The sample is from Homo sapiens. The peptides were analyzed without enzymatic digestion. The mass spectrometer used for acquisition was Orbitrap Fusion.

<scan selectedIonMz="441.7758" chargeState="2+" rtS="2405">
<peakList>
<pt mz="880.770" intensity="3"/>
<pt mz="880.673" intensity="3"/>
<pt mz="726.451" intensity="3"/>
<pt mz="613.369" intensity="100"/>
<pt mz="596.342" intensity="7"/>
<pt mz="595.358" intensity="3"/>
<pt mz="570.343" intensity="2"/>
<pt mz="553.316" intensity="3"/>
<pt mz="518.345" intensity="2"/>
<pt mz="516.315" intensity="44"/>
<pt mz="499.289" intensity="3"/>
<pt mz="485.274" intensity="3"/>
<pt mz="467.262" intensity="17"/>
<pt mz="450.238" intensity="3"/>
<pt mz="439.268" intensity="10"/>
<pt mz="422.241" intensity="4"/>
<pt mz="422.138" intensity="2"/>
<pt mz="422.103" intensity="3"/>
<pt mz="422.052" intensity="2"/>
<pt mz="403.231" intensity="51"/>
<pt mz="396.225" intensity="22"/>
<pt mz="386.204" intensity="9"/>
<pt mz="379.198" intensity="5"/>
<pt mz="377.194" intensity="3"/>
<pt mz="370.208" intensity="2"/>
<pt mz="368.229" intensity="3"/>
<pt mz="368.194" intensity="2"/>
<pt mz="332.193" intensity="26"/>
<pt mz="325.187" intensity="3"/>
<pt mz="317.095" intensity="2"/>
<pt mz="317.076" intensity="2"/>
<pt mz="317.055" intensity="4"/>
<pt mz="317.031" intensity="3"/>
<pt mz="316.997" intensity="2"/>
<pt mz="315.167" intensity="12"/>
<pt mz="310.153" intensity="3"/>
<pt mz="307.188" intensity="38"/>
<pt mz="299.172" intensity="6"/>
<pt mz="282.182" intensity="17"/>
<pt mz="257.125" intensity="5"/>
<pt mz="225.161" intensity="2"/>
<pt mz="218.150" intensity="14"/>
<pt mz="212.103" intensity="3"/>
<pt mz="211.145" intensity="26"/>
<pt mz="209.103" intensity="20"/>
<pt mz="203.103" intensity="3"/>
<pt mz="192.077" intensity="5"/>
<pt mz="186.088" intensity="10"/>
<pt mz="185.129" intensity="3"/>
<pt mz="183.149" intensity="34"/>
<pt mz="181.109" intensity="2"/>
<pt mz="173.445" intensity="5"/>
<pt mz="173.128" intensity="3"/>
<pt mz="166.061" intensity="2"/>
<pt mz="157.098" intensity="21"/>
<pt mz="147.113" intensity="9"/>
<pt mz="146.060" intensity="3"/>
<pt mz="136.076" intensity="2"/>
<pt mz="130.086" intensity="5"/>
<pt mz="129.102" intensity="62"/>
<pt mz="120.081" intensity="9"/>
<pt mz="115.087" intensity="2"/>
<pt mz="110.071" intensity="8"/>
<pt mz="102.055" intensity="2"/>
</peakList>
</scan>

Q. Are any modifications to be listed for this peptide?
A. None.

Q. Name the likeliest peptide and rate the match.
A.
  GVLPLANAK	0.99

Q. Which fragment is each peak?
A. a2+ at 129.102 | y1-NH3+ at 130.086 | y1+ at 147.113 | b2+ at 157.098 | int. LP-CO at 183.149 | int. LA at 185.129 | int. AN at 186.088 | int. LP at 211.145 | y2+ at 218.150 | int. ANA at 257.125 | int. PLA at 282.182 | int. LAN at 299.172 | y6++ at 307.188 | y3-NH3+ at 315.167 | y3+ at 332.193 | int. LANA at 370.208 | y4-NH3+ at 386.204 | int. PLAN at 396.225 | y4+ at 403.231 | int. PLANA at 467.262 | y5-NH3+ at 499.289 | y5+ at 516.315 | y6-NH3+ at 596.342 | y6+ at 613.369 | y7+ at 726.451